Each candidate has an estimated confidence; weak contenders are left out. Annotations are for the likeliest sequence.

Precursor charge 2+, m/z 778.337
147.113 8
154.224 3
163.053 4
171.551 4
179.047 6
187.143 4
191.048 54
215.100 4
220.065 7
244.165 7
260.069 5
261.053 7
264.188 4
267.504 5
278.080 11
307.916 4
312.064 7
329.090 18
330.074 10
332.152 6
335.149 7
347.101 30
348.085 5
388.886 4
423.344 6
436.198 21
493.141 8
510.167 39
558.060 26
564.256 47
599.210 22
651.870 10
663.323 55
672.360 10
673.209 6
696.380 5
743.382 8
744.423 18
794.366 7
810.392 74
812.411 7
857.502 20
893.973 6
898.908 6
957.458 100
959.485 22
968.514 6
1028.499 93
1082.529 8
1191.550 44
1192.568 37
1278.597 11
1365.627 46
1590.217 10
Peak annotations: 335.149 (y2), 436.198 (y3), 564.256 (y4), 663.323 (y5), 810.392 (y6), 957.458 (y7), 1028.499 (y8), 1191.550 (y9), 1278.597 (y10), 1365.627 (y11), 191.048 (b1), 278.080 (b2), 599.210 (b5), 260.069 (b2-H2O), 347.101 (b3-H2O), 510.167 (b4-H2O), 163.053 (a1)
Proposed peptides: {"[+43.0058]-M[+15.9949]SSYAFFVQTC[+57.0215]R": "99%"}
Mods: carbamylation on the N-terminus, oxidation on M1 and carbamidomethylation on C11; Molecular formula: C67H98N18O21S2; Calculated mass: 1554.6595 Da; Matched intensity: 66%; Order taken from the database: C11-R12

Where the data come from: Sample source (organism): Homo sapiens. Sample details: strain: NB4; material: cells; medium: RPMI-1640; method: label-free nanoLC-MS/MS, Q Exactive, Top10 HCD. The peptides result from digestion with trypsin. Fragmentation | HCD.